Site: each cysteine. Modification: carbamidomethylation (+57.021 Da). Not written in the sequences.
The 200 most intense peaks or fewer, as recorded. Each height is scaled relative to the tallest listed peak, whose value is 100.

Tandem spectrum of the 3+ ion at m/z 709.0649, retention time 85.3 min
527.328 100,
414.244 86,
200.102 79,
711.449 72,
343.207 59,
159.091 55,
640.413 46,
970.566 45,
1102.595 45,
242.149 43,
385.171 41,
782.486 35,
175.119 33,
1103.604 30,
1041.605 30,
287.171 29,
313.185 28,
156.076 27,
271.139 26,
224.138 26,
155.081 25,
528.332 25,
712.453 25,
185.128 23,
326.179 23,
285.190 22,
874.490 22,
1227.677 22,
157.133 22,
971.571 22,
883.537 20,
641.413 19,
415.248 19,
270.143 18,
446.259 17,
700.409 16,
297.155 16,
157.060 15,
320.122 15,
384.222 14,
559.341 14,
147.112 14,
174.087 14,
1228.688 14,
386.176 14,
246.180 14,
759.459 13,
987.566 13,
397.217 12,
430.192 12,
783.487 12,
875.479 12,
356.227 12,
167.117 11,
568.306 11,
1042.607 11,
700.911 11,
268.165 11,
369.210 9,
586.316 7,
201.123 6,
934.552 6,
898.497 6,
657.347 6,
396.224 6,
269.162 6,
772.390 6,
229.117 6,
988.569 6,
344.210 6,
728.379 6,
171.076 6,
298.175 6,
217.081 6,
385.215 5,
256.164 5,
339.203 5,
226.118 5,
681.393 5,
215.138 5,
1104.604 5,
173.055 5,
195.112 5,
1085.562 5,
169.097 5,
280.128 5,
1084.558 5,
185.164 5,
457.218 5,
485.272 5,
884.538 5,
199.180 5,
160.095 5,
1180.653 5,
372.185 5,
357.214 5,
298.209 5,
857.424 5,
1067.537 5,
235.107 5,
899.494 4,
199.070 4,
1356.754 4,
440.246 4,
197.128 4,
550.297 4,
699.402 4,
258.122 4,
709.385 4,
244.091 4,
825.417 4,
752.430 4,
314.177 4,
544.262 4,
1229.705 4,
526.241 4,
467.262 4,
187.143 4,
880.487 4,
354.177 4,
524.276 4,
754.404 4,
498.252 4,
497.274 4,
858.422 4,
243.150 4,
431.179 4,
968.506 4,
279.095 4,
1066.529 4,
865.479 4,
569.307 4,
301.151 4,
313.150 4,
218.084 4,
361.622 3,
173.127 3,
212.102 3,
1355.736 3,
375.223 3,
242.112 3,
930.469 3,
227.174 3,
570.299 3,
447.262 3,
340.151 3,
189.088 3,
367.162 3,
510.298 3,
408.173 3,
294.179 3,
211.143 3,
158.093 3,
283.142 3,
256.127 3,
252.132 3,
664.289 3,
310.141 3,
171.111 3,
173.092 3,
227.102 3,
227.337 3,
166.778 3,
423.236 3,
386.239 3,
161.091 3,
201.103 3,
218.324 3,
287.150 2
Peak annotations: 155.081 = internal AT-H2O, 157.133 = internal AI-CO, 158.093 = y1-NH3, 159.091 = imm(W), 160.095 = imm(W) M+1, 161.091 = internal ST-CO, 169.097 = internal AP, 171.076 = internal ST-H2O, 173.092 = internal AT, 175.119 = y1, 185.128 = internal AI, 187.143 = internal TL-CO, 189.088 = internal ST, 197.128 = internal TL-H2O, 199.180 = internal LI-CO, 200.102 = b3, 215.138 = internal TL, 227.174 = internal LI, 256.164 = internal AAI, 258.122 = internal WA, 285.190 = a4, 313.185 = b4, 326.179 = y3-NH3, 343.207 = y3, 344.210 = y3 M+1, 356.227 = y7++, 357.214 = internal AIAT, 384.222 = b5, 397.217 = y4-NH3, 414.244 = y4, 415.248 = y4 M+1, 457.218 = internal AQWA, 467.262 = b6-H2O, 485.272 = b6, 510.298 = y5-NH3, 527.328 = y5, 528.332 = y5 M+1, 568.306 = b7-H2O, 569.307 = b7-H2O M+1, 586.316 = b7, 640.413 = y6, 641.413 = y6 M+1, 681.393 = b8-H2O, 699.402 = b8, 711.449 = y7, 712.453 = y7 M+1, 752.430 = b9-H2O, 782.486 = y8, 783.487 = y8 M+1, 880.487 = b10-H2O, 883.537 = y9, 884.538 = y9 M+1, 898.497 = b10, 899.494 = b10 M+1, 970.566 = y10, 971.571 = y10 M+1, 1041.605 = y11, 1042.607 = y11 M+1, 1067.537 = b11-NH3, 1227.677 = y12, 1228.688 = y12 M+1, 1355.736 = y13
Peptide candidates: {"GAAIATTLAQWASTAALIAPAR": 0.99}
Calculated mass: 2124.1691 Da; Error: +1.8 ppm; Matched intensity: 57%; Bonds covered: 18 of 21; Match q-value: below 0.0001; Organism: Phaeodactylum tricornutum

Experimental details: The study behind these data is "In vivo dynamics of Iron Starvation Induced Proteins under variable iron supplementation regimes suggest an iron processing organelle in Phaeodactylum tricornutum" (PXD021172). Sampled organism(s): Phaeodactylum tricornutum. The proteins underwent trypsin digestion. The spectra were recorded on Q Exactive Plus.